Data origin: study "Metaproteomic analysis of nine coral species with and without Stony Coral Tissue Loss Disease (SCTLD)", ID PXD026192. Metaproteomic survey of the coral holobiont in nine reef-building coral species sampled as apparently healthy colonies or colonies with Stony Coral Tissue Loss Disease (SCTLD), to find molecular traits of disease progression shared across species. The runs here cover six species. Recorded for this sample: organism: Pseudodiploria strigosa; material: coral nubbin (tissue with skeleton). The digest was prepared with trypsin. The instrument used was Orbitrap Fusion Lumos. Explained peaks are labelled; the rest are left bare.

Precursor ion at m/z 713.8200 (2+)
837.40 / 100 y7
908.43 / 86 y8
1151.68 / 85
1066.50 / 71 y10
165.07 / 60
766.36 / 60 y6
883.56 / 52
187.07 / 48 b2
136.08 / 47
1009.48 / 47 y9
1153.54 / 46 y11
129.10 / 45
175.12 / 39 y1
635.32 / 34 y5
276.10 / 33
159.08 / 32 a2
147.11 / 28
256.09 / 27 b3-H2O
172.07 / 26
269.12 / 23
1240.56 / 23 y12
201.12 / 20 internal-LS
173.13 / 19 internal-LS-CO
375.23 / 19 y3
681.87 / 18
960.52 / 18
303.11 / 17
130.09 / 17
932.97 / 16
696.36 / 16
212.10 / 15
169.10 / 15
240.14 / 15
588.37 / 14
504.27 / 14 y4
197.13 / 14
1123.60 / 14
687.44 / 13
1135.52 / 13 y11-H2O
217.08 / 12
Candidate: DASSGTAAMMELSR
Est. probability: 99%
PTMs: none
Chemical formula: C55H95N17O23S2
Explained intensity: 53%
Backbone bonds with an ion: 11 of 13
Measured neutral mass: 1425.625 Da
Peptide ends: one end was not made by the enzyme
Order not shown by the fragments: D1-A2, L12-S13